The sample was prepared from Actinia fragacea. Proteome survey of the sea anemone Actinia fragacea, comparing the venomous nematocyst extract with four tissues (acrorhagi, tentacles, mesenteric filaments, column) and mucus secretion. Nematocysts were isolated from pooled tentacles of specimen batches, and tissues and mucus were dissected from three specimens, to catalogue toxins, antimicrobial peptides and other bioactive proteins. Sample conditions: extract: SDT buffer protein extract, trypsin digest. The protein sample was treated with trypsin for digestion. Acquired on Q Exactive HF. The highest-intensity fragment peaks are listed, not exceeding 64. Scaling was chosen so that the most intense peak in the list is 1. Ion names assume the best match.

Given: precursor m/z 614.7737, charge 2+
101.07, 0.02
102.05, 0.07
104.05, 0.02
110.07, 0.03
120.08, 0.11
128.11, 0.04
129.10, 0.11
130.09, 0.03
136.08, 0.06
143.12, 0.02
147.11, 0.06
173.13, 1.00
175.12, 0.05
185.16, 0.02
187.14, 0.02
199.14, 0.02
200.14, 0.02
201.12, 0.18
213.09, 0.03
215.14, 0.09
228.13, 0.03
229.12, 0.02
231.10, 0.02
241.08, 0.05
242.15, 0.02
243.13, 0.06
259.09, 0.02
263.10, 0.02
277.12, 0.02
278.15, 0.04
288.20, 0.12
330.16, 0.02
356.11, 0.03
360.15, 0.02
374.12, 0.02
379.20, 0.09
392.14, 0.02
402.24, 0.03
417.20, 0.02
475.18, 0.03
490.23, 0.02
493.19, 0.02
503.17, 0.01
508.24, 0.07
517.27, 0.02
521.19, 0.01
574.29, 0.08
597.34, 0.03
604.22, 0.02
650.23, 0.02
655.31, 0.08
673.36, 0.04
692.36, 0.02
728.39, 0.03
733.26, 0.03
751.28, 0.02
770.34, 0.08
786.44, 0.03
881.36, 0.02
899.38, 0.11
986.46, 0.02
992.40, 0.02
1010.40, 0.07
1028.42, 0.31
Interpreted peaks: {"y1 +K": 147.11, "y2 +M": 278.15, "y3 +T": 379.20, "y4 +E": 508.24, "y5 +F": 655.31, "y6 +D": 770.34, "y7 +E": 899.38, "y8 +E": 1028.42, "b2 +SI": 201.12, "b3 +E": 330.16, "y1-H2O": 129.10, "y1-NH3": 130.09, "y4-H2O": 490.23, "y7-H2O": 881.36, "y8-H2O": 1010.40, "a2": 173.13, "internal-ET-H2O": 213.09, "internal-IE-CO": 215.14, "internal-ET": 231.10, "internal-EE-H2O": 241.08, "internal-IE": 243.13, "internal-EE": 259.09, "internal-DF": 263.10, "internal-FE": 277.12, "internal-EED-H2O": 356.11, "internal-EED": 374.12, "internal-EDF": 392.14, "internal-DFET": 493.19, "internal-EEDF": 521.19, "immonium E": 102.05, "immonium M": 104.05, "immonium F": 120.08}
Possible identities:
#1 SIEEDFETMK [very strong, 99%]
Molecular formula: C52H81N11O21S; Mass error: -0.1 ppm; Share of listed intensity explained: 76%; Bond coverage: 8 of 9; Protein: 60S ribosomal protein L3-like (LOC116289539, A0A6P8HIE7); Position in protein: 145-154; Order taken from the database: S1-I2